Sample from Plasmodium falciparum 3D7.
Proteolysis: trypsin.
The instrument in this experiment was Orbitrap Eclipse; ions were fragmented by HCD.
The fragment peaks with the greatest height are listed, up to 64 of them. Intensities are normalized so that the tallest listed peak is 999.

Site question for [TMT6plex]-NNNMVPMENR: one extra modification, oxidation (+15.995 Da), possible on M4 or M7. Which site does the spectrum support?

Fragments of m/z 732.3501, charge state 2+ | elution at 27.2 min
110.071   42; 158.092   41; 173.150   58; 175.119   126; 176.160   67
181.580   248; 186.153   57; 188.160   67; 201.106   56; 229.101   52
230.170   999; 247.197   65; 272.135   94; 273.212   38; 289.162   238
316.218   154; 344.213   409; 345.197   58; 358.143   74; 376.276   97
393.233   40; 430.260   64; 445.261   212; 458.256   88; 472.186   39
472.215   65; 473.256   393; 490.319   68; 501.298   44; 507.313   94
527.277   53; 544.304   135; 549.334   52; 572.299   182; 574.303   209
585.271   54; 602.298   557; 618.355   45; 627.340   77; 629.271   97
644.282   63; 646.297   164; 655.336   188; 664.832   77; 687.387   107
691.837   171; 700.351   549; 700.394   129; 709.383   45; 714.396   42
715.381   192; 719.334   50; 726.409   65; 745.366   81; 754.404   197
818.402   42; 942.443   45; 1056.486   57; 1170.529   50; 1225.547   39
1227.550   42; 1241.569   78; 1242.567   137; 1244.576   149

Checked against y5+ at 646.297, b4+ at 719.334 and y6+ at 745.366: M4 fits, no fit for M7. The site is M4, that is, [TMT6plex]-NNNM[Oxidation]VPMENR.

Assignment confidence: confident
Labelled peaks:
158.09 → y1-NH3+
175.12 → y1+
230.17 → cleaved tag
272.14 → y2-NH3+
289.16 → y2+
316.22 → a1+
344.21 → b1+
358.14 → internal PME
430.26 → a2+
458.26 → b2+
472.19 → internal PMEN
544.30 → a3+
572.30 → b3+
629.27 → y5-NH3+
646.30 → y5+
655.34 → b4-CH4SO+
700.35 → precursor-CH4SO++
719.33 → b4+
745.37 → y6+
754.40 → b5-CH4SO+
818.40 → b5+
942.44 → y8-CH4SO+
1056.49 → y9-CH4SO+